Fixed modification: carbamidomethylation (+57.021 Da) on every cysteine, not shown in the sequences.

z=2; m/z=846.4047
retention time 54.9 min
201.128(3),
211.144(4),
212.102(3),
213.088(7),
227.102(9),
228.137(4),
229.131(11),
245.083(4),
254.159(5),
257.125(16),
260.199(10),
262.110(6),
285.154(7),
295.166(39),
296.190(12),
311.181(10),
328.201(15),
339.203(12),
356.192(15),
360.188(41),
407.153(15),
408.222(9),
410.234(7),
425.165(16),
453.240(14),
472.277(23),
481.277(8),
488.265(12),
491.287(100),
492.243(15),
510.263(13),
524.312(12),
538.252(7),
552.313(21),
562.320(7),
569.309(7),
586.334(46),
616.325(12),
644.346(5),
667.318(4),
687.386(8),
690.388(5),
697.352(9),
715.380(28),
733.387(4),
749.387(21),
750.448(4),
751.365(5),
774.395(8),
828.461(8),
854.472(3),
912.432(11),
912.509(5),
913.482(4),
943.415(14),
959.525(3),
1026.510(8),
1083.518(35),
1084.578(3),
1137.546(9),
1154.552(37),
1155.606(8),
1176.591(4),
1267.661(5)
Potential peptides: {"(pyro)-QSEPIAGNYYPINSR": "90%"}
Calculated monoisotopic mass: 1690.7951 Da | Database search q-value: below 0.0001 | Order taken from the database: Q1-P4, N8-Y9, P11-R15
Fragment ions: 586.334 = y5 | 1154.552 = y10 | 1083.518 = y9 | 749.387 = y6 | 425.165 = b4 | 356.192 = internal-IAGN | 407.153 = b4-18 | 943.415 = b9 | 339.203 = internal-PIAG | 1137.546 = y10-17 | 1026.510 = y8 | 538.252 = b5 | 569.309 = y5-17 | 1267.661 = y11

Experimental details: Taxon: Oncorhynchus mykiss. The digestion used trypsin. Measured on TripleTOF 5600.